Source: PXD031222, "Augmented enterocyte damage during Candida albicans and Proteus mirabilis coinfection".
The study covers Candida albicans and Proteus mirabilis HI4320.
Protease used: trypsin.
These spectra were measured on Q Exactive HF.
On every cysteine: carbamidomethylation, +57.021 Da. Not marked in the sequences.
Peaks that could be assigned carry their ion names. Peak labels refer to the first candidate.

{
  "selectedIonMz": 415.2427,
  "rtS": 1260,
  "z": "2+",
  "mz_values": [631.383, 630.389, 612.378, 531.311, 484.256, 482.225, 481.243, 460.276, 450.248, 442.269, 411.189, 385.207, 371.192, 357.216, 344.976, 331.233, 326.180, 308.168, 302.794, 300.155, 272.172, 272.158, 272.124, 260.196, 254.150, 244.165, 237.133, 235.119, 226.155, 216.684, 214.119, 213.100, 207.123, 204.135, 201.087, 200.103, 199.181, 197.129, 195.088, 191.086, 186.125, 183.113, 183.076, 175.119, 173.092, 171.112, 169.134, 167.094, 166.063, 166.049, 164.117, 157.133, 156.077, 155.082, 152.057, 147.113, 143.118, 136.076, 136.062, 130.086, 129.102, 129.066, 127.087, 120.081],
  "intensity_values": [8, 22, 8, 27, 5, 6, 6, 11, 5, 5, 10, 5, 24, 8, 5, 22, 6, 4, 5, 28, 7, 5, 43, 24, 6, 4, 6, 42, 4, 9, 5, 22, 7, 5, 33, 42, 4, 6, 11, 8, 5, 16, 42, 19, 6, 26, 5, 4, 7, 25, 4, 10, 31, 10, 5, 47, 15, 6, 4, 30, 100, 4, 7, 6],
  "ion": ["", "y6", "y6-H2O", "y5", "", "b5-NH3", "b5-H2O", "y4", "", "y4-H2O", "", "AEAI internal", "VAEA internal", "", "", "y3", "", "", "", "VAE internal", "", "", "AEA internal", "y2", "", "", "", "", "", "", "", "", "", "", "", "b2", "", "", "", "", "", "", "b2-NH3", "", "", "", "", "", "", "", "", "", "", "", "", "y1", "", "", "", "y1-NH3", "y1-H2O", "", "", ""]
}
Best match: AQVAEAIK (firm)
Modifications: none; Mass error: +0.4 ppm; Cleavages seen: 6 of 7; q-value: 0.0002; Protein: Acetolactate synthase (ilvG, B4F1U0); Location: 503-510; Species: Proteus mirabilis; Stretches of unproven order: A1-Q2